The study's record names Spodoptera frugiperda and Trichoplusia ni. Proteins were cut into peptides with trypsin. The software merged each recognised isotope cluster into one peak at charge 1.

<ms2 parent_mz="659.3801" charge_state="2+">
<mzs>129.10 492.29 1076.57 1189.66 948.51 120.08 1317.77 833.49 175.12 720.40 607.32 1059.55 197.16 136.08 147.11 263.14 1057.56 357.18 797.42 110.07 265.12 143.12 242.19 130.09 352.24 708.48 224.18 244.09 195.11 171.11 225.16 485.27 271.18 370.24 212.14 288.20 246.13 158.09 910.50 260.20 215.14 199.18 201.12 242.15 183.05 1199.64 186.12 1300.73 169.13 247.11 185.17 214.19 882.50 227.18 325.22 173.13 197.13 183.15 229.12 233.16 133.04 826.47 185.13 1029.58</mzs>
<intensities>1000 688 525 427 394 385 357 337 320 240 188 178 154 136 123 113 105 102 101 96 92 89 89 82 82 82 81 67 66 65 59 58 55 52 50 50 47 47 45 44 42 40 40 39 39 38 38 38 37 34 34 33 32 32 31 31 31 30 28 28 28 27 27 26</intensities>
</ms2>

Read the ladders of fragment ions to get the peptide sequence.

The precursor m/z of 659.3801 at charge 2+ translates to a neutral mass of 1316.746 Da.

Beginning at water plus a proton (19.018), read the y ions from the C-terminus:
y1 175.12: +156.10 = R
y2 288.20: +113.08 = L/I
y4 492.29: +204.09 = perhaps F + G (order unknown)
y5 607.32: +115.03 = D
y6 720.40: +113.08 = L/I
y7 833.49: +113.09 = L/I
y8 948.51: +115.02 = D
y9 1076.57: +128.06 = Q
y10 1189.66: +113.09 = L/I
Subtracting the last y ion from MH+: 128.09 = K

Beginning at a proton (1.007), read the b ions from the N-terminus:
b2 242.19: +241.18 = perhaps K + L/I (order unknown)
b3 370.24: +128.05 = Q
b4 485.27: +115.03 = D
b(n) 826.47: +341.20 = a gap (residues unknown)

What the steps support is KLQDLLD[204.09]LR; they leave the rest open. Mass does not tell L from I, so L stands for either.

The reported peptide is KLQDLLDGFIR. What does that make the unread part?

204.09 = GF (calculated 204.090)
Whole peptide: calculated 1316.745 Da, measured 1316.746.

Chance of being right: 0.99
What each peak is: 120.08 [imm(F)]; 158.09 [y1-NH3+]; 175.12 [y1+]; 199.18 [internal LL-CO]; 201.12 [internal DL-CO]; 214.19 [a2+]; 224.18 [b2-H2O+]; 225.16 [b2-NH3+]; 227.18 [internal LL]; 229.12 [internal DL]; 242.15 [internal LQ]; 242.19 [b2+]; 244.09 [internal QD]; 271.18 [y2-NH3+]; 288.20 [y2+]; 352.24 [b3-H2O+]; 357.18 [internal LQD]; 370.24 [b3+]; 485.27 [b4+]; 492.29 [y4+]; 607.32 [y5+]; 720.40 [y6+]; 826.47 [b7+]; 833.49 [y7+]; 948.51 [y8+]; 1059.55 [y9-NH3+]; 1076.57 [y9+]; 1189.66 [y10+]